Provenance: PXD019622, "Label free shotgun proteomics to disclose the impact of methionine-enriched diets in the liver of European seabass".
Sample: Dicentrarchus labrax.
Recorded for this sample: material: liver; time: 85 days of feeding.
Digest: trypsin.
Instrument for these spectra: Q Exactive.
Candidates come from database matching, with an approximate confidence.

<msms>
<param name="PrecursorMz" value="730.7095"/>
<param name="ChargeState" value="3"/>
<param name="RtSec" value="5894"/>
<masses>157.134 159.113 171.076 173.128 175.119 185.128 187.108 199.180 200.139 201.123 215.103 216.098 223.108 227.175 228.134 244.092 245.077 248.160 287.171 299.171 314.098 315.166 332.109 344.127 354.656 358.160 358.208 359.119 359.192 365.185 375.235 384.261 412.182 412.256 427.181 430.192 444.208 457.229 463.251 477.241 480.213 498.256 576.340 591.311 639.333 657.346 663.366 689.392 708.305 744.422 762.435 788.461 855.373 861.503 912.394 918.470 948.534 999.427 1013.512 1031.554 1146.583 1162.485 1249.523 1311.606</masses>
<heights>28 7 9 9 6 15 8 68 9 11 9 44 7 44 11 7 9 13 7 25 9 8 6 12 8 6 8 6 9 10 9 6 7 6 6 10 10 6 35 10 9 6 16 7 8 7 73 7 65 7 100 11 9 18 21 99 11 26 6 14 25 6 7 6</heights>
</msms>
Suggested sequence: LIVDESINEDNSVVSLSQTK
Reliability: 99%
Alternatives: none in contention
Modified residues: none | Calculated mass: 2189.1063 Da | Error: +0.2 ppm | Matched intensity: 43% | Cleavages seen: 10 of 19 | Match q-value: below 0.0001 | Taxon: Dicentrarchus labrax
Marked peaks: {"a2": 199.180, "b2": 227.175, "y2": 248.160, "int(DES-H2O)": 314.098, "int(SIN)": 315.166, "int(DES)": 332.109, "y3-H2O": 358.208, "int(NED)": 359.119, "y3-NH3": 359.192, "int(ESIN)": 444.208, "int(IVDE)": 457.229, "y4": 463.251, "y5": 576.340, "b6-H2O": 639.333, "b6": 657.346, "y6": 663.366, "y7-H2O": 744.422, "y7": 762.435, "y8": 861.503, "y9": 948.534, "b9": 1013.512, "b12-H2O": 1311.606}